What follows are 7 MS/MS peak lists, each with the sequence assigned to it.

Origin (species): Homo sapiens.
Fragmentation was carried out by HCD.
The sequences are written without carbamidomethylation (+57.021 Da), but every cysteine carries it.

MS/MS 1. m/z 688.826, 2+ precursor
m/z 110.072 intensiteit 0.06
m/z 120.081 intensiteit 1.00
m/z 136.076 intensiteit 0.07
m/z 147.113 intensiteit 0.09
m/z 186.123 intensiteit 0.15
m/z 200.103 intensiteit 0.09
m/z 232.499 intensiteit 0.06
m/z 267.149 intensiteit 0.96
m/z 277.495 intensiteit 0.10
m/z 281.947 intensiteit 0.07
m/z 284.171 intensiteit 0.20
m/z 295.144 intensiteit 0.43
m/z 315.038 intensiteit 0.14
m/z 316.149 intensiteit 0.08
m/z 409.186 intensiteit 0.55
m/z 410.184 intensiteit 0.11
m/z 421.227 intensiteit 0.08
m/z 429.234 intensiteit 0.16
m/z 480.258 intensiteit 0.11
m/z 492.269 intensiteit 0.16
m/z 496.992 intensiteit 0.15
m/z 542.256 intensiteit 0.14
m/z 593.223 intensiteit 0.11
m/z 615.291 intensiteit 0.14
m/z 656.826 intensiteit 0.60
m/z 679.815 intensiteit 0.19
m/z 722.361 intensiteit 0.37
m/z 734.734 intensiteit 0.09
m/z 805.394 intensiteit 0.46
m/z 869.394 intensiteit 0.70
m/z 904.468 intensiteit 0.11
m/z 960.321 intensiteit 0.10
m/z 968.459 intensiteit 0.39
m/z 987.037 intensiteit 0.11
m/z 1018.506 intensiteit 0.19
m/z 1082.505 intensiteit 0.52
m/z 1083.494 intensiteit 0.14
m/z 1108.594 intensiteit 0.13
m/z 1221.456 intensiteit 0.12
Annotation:
- 147.113: y1
- 284.171: y2
- 421.227: y3
- 492.269: y4
- 722.361: y6
- 869.394: y7
- 968.459: y8
- 1082.505: y9
- 615.291: y10 2+
- 295.144: b2
- 409.186: b3
- 805.394: y7-CH4SO
- 904.468: y8-CH4SO
- 1018.506: y9-CH4SO
- 267.149: a2
- 656.826: precursor-CH4SO 2+
- 679.815: precursor-H2O 2+
- 110.072: Imm-H
- 120.081: Imm-F
Candidate peptides:
* FFNVM(ox)TEAHHK - 0.99
Formula: C62H89N17O17S
Matched intensity: 76%
Backbone bonds with an ion: 9 of 10
Source protein: Zinc finger protein 32 (ZNF32, P17041)

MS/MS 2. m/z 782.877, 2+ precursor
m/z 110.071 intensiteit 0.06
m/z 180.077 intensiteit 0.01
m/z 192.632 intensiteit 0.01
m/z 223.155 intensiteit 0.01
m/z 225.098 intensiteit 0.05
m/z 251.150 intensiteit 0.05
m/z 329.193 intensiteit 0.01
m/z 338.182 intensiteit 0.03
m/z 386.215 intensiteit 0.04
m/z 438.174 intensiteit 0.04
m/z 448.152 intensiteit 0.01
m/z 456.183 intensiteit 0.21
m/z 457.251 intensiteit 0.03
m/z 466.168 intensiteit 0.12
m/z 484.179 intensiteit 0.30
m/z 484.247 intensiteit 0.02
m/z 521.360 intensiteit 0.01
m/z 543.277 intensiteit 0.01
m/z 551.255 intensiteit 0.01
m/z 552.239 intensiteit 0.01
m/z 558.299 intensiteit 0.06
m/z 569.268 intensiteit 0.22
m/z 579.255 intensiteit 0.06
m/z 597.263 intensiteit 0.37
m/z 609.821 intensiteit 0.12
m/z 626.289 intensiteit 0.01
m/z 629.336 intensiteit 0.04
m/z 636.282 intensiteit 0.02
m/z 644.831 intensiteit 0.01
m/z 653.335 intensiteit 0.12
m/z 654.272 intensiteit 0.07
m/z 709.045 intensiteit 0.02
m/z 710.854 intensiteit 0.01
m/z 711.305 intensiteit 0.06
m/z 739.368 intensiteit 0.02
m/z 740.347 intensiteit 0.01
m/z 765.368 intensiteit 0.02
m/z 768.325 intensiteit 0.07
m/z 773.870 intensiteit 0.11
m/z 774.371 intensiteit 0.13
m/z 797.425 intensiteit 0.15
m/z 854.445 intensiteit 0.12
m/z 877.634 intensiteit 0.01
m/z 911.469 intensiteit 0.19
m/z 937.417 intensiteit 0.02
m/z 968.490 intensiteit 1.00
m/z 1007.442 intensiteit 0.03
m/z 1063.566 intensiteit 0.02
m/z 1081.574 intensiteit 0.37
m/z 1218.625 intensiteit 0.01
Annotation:
- 329.193: y3
- 386.215: y4
- 457.251: y5
- 558.299: y6
- 629.336: y7
- 797.425: y9
- 854.445: y10
- 911.469: y11
- 968.490: y12
- 1081.574: y13
- 1218.625: y14
- 609.821: y14 2+
- 653.335: y15 2+
- 710.854: y16 2+
- 484.179: b5
- 597.263: b6
- 711.305: b8
- 768.325: b9
- 1063.566: y13-H2O
- 466.168: b5-H2O
- 579.255: b6-H2O
- 456.183: a5
- 569.268: a6
- 773.870: precursor-H2O 2+
- 223.155: int(HL-CO)
- 225.098: int(SH)
- 251.150: int(HL)
- 338.182: int(SHL)
- 110.071: Imm-H
- 774.371: precursor-H2O 2+ isotope
Candidate peptides:
* SGDSHLGGGPAATAGGPR - 0.99
Formula: C63H101N23O24
Matched intensity: 92%
Backbone bonds with an ion: 13 of 17
Source protein: Sex comb on midleg-like protein 4 (SCML4, Q8N228)

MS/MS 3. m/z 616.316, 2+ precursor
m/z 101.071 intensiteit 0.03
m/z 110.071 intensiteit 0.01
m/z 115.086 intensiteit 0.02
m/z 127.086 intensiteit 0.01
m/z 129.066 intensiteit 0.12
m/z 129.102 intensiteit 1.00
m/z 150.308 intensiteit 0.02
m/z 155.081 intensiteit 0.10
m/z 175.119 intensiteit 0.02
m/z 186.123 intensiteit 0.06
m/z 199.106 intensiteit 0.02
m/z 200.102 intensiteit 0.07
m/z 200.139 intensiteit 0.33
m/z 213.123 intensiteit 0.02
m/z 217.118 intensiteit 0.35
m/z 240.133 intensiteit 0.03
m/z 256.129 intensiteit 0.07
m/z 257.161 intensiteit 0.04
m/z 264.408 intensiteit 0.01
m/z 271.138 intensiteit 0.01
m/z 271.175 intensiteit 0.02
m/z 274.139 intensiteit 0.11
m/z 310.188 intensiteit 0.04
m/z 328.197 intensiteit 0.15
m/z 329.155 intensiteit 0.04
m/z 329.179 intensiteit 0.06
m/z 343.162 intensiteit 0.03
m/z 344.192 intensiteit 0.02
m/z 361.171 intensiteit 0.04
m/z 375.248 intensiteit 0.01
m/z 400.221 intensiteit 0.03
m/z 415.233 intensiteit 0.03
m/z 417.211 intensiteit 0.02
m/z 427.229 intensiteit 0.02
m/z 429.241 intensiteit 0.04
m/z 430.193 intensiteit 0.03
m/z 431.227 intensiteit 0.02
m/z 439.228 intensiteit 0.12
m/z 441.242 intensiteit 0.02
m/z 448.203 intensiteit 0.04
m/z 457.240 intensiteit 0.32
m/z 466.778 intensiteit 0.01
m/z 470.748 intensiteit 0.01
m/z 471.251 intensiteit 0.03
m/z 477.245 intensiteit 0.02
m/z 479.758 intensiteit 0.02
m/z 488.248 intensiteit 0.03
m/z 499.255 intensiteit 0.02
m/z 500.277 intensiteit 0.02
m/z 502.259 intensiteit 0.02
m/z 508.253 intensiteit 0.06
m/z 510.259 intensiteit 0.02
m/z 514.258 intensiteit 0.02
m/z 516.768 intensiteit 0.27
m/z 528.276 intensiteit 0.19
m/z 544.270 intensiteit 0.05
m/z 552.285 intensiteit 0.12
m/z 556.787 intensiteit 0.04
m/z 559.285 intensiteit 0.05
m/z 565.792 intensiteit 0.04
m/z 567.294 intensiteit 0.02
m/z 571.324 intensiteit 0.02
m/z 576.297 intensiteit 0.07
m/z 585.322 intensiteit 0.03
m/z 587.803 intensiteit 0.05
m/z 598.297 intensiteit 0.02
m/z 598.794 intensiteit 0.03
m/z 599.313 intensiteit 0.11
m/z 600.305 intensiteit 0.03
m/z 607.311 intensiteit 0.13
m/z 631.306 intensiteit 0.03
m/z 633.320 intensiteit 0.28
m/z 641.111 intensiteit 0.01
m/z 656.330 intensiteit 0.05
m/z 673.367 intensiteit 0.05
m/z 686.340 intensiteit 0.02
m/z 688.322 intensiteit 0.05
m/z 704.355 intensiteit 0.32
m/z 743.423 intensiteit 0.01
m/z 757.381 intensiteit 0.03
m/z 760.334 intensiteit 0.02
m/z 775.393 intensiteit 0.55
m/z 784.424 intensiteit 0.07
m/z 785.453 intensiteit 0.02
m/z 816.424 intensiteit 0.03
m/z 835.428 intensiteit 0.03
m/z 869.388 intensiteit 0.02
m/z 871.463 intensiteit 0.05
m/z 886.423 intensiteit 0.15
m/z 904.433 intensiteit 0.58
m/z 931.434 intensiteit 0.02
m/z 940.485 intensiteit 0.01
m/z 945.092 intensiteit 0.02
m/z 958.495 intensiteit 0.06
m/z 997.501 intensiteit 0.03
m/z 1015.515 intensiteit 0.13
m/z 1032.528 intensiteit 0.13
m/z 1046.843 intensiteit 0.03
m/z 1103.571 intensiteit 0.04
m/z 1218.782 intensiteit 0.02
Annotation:
- 217.118: y2
- 274.139: y3
- 361.171: y4
- 448.203: y5
- 576.297: y6
- 633.320: y7
- 704.355: y8
- 775.393: y9
- 904.433: y10
- 1032.528: y11
- 516.768: y11 2+
- 1103.571: y12
- 552.285: y12 2+
- 587.803: y13 2+
- 129.066: b2
- 200.102: b3
- 328.197: b4
- 457.240: b5
- 528.276: b6
- 599.313: b7
- 656.330: b8
- 784.424: b9
- 871.463: b10
- 958.495: b11
- 1015.515: b12
- 556.787: b13 2+
- 199.106: y2-H2O
- 256.129: y3-H2O
- 343.162: y4-H2O
- 430.193: y5-H2O
- 686.340: y8-H2O
- 757.381: y9-H2O
- 886.423: y10-H2O
- 310.188: b4-H2O
- 439.228: b5-H2O
- 427.229: b10-H2O 2+
- 940.485: b11-H2O
- 470.748: b11-H2O 2+
- 997.501: b12-H2O
- 499.255: b12-H2O 2+
- 101.071: a2
- 607.311: precursor-H2O 2+
- 127.086: int(GP-CO)
- 155.081: int(GP)
- 186.123: int(GK)
- 200.139: int(AK)
- 257.161: int(AGK)
- 271.175: int(AAK)
- 329.179: int(AKE)
- 344.192: int(AGKS)
- 400.221: int(AAKE)
Candidate peptides:
* GAAKEAAGKSSGPT - 0.99
Formula: C50H86N16O20
Matched intensity: 72%
Backbone bonds with an ion: 13 of 13
Source protein: Heterogeneous nuclear ribonucleoprotein U (HNRNPU, Q00839)

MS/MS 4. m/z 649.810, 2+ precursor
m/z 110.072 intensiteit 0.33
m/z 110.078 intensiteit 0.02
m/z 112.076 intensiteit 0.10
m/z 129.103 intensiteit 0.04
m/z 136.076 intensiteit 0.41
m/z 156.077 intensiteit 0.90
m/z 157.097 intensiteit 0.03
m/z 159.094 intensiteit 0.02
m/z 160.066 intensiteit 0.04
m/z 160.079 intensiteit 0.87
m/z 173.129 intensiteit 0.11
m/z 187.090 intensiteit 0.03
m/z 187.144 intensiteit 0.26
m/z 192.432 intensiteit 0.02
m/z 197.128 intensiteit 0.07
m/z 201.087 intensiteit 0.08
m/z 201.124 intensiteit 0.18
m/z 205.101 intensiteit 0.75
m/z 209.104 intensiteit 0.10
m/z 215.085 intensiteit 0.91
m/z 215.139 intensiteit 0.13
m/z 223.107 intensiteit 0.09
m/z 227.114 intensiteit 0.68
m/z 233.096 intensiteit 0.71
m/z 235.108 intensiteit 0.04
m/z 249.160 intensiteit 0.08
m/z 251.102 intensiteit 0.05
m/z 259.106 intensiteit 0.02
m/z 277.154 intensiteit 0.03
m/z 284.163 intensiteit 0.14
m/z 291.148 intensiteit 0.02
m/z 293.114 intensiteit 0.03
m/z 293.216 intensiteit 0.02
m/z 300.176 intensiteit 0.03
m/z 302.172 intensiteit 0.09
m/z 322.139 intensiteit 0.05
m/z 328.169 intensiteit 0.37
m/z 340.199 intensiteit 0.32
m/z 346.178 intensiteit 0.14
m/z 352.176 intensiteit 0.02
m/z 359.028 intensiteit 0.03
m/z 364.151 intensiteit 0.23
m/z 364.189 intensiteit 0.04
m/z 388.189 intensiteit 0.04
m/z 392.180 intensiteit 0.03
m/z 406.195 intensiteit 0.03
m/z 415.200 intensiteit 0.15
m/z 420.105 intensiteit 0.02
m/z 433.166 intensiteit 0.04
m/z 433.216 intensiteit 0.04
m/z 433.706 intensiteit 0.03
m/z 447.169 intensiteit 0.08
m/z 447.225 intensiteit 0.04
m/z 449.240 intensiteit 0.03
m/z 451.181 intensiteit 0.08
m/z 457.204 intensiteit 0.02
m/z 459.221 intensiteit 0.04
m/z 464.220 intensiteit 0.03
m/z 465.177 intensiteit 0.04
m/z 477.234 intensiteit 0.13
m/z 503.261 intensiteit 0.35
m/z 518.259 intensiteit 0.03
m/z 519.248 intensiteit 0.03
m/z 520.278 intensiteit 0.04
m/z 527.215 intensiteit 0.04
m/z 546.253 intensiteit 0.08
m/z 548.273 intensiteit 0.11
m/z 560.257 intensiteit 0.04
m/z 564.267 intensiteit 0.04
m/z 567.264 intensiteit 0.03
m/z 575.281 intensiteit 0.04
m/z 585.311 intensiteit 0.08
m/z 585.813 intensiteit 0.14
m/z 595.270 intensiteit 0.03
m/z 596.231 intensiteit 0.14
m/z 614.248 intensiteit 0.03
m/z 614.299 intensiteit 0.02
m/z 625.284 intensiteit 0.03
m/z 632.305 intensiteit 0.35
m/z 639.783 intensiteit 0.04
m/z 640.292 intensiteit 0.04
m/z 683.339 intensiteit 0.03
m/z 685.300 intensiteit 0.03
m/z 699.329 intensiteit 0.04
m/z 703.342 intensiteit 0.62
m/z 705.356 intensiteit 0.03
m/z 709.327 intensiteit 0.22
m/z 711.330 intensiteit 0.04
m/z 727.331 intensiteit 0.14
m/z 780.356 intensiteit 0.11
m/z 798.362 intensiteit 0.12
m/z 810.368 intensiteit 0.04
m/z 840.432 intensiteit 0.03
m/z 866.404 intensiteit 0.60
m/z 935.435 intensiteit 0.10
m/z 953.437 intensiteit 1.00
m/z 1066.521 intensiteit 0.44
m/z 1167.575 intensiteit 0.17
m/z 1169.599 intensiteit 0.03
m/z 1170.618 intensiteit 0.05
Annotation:
- 156.077: y1
- 227.114: y2
- 340.199: y3
- 503.261: y4
- 632.305: y5
- 703.342: y6
- 352.176: y6 2+
- 866.404: y7
- 433.706: y7 2+
- 953.437: y8
- 1066.521: y9
- 1167.575: y10
- 233.096: b2
- 346.178: b3
- 433.216: b4
- 209.104: y2-H2O
- 614.299: y5-H2O
- 935.435: y8-H2O
- 575.281: y10-H2O 2+
- 215.085: b2-H2O
- 328.169: b3-H2O
- 415.200: b4-H2O
- 205.101: a2
- 173.129: int(LS-CO)
- 187.144: int(TL-CO)
- 197.128: int(TL-H2O)
- 201.087: int(AE)
- 201.124: int(LS)
- 215.139: int(TL)
- 223.107: int(SY-CO)
- 235.108: int(YA)
- 249.160: int(YL-CO)
- 251.102: int(SY)
- 277.154: int(YL)
- 284.163: int(TLS-H2O)
- 293.114: int(EY)
- 302.172: int(TLS)
- 322.139: int(SYA)
- 364.151: int(YAE)
- 364.189: int(LSY)
- 388.189: int(EYL-H2O)
- 406.195: int(EYL)
- 451.181: int(SYAE)
- 477.234: int(AEYL)
- 527.215: int(YAEY)
- 110.072: Imm-H
- 136.076: Imm-Y
Candidate peptides:
* MTLSYAEYLAH - 0.99
Formula: C59H87N13O18S
Matched intensity: 77%
Backbone bonds with an ion: 10 of 10
Source protein: Nuclear protein AMMECR1 (AMMECR1, Q9Y4X0)

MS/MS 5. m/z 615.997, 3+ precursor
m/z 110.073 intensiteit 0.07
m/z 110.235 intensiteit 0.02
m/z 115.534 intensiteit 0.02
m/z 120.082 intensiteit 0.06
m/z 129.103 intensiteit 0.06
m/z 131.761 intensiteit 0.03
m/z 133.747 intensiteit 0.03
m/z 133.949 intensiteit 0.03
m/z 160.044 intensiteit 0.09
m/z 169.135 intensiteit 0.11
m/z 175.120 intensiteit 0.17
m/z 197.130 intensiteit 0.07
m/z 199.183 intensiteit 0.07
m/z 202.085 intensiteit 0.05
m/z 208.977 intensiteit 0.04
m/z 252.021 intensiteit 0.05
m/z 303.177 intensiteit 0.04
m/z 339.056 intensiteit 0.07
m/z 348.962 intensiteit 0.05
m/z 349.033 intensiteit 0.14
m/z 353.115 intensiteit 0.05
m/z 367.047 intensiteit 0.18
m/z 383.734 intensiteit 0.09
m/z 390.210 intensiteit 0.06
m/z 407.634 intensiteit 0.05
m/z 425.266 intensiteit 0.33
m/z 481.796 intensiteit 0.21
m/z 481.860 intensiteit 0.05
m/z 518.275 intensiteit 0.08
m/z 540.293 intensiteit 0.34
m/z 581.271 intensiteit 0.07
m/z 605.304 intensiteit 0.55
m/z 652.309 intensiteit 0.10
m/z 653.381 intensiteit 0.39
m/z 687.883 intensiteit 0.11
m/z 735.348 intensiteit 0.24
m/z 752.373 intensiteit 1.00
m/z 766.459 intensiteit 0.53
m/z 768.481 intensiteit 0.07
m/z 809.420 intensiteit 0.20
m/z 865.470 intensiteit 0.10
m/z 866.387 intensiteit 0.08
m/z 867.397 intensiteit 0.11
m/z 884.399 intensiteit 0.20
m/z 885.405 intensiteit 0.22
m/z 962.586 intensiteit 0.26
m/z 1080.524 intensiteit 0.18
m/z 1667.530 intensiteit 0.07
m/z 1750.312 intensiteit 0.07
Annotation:
- 175.120: y1
- 425.266: y3
- 540.293: y4
- 653.381: y5
- 766.459: y6
- 383.734: y6 2+
- 962.586: y8
- 481.796: y8 2+
- 202.085: b2
- 581.271: b5
- 652.309: b6
- 884.399: b8
- 1080.524: b10
- 735.348: b7-H2O
- 866.387: b8-H2O
- 169.135: int(PV-CO)
- 197.130: int(PV)
- 110.073: Imm-H
- 885.405: b8 isotope
Candidate peptides:
* SNLHEATMPVLLDHLR - 0.99
Formula: C80H132N24O24S
Matched intensity: 51%
Backbone bonds with an ion: 9 of 15
Source protein: Protein FAM13C (FAM13C, Q8NE31)

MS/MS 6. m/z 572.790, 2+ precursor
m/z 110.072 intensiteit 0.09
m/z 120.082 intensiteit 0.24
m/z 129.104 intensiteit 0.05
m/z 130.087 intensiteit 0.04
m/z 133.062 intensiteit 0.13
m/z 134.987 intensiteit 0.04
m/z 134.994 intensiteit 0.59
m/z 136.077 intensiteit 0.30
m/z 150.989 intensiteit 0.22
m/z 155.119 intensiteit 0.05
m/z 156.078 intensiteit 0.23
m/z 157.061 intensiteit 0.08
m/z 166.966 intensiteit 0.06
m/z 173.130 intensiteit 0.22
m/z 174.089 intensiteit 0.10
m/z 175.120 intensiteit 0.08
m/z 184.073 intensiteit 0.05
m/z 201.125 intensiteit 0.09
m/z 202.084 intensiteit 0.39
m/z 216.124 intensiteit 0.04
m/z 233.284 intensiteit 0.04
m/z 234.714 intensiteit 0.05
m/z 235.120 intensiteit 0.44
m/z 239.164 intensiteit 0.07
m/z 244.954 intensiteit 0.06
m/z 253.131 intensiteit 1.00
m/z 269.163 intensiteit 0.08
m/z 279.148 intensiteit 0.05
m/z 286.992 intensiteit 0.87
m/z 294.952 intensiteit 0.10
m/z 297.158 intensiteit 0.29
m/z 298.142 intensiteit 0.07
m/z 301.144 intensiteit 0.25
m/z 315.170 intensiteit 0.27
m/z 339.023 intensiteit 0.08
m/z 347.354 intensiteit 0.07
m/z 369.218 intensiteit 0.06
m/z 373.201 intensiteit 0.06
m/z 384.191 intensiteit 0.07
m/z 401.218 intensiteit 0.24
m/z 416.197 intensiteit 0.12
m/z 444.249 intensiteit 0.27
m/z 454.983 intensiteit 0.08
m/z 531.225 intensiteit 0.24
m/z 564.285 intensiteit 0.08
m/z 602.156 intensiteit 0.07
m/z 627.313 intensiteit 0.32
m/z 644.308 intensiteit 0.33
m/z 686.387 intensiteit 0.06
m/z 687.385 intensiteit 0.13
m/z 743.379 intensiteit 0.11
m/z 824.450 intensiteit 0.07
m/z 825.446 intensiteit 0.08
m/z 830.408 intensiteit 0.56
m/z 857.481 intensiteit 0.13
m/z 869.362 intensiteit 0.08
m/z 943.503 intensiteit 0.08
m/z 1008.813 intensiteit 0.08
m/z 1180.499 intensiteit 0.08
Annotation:
- 156.078: y1
- 253.131: y2
- 416.197: y3
- 531.225: y4
- 644.308: y5
- 743.379: y6
- 830.408: y7
- 943.503: y8
- 202.084: b2
- 315.170: b3
- 235.120: y2-H2O
- 184.073: b2-H2O
- 297.158: b3-H2O
- 298.142: b3-NH3
- 384.191: b4-H2O
- 174.089: a2
- 173.130: int(SI-CO)
- 201.125: int(SI)
- 110.072: Imm-H
- 136.077: Imm-Y
Candidate peptides:
* NSISVLDYPH - 0.99
Formula: C51H77N13O17
Matched intensity: 49%
Backbone bonds with an ion: 8 of 9
Source protein: Striatin-interacting protein 1 (STRIP1, Q5VSL9)

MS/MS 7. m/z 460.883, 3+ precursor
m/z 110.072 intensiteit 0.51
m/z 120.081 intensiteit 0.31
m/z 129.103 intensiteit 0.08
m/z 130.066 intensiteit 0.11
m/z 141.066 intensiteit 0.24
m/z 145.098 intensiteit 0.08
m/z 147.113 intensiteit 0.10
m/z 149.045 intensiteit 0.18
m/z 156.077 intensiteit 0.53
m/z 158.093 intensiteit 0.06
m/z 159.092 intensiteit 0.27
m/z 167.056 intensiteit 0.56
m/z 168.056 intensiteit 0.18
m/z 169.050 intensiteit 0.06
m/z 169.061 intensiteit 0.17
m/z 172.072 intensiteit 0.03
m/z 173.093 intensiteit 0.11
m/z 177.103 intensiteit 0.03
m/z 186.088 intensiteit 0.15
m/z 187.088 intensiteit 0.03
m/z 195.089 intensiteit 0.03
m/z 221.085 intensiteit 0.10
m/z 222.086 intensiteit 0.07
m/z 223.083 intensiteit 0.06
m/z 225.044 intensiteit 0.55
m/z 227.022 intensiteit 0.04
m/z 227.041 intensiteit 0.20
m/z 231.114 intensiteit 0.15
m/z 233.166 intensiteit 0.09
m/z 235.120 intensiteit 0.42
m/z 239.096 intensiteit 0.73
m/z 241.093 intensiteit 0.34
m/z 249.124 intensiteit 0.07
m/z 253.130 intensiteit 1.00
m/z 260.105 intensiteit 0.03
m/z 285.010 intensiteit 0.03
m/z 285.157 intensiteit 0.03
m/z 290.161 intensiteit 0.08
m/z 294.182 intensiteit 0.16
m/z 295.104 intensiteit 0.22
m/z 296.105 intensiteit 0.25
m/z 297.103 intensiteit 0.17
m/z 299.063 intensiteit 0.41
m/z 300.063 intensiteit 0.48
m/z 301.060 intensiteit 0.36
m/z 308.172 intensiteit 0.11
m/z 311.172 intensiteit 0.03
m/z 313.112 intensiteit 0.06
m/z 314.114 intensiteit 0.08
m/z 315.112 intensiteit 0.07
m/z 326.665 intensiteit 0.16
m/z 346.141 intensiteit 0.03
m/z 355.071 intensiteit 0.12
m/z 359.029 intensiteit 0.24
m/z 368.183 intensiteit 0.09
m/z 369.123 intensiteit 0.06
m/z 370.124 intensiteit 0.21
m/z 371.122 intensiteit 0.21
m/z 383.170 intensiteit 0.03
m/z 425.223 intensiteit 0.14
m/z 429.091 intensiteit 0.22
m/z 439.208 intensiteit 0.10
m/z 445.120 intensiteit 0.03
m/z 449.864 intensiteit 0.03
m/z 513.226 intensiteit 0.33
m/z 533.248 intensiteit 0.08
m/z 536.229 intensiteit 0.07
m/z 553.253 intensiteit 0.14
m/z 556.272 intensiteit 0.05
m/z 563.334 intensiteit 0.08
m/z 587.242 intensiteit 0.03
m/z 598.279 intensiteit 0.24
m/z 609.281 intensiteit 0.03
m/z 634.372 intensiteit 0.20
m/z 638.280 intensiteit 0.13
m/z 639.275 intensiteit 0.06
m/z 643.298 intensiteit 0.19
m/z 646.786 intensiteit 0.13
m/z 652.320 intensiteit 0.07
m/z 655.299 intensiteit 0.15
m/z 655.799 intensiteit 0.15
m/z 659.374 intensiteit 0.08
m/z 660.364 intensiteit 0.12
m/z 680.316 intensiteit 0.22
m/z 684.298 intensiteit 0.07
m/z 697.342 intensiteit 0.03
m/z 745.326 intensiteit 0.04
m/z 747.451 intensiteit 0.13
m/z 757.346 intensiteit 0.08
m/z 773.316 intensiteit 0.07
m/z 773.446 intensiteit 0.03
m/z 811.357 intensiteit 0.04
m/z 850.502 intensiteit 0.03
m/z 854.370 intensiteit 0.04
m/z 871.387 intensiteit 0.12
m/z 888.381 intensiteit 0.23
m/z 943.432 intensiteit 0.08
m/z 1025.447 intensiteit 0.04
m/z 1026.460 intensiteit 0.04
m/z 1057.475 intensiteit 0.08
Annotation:
- 156.077: y1
- 253.130: y2
- 439.208: y3
- 553.253: y4
- 684.298: y5
- 888.381: y7
- 1025.447: y8
- 513.226: y8 2+
- 598.279: y10 2+
- 655.299: y11 2+
- 186.088: b2
- 697.342: b7
- 235.120: y2-H2O
- 536.229: y4-NH3
- 646.786: y11-NH3 2+
- 169.061: b2-NH3
- 533.248: b6-NH3
- 680.316: b7-NH3
- 811.357: b8-NH3
- 158.093: a2
- 285.157: int(NGL)
- 308.172: int(GLH)
- 110.072: Imm-H
- 120.081: Imm-F
- 159.092: Imm-W
- 655.799: y11 2+ isotope
- 1026.460: y8 isotope
Candidate peptides:
* ANGLHGFMNWPH - 0.99
Formula: C63H85N19O15S
Matched intensity: 36%
Backbone bonds with an ion: 9 of 11
Source protein: Queuine tRNA-ribosyltransferase catalytic subunit 1 (QTRT1, Q9BXR0)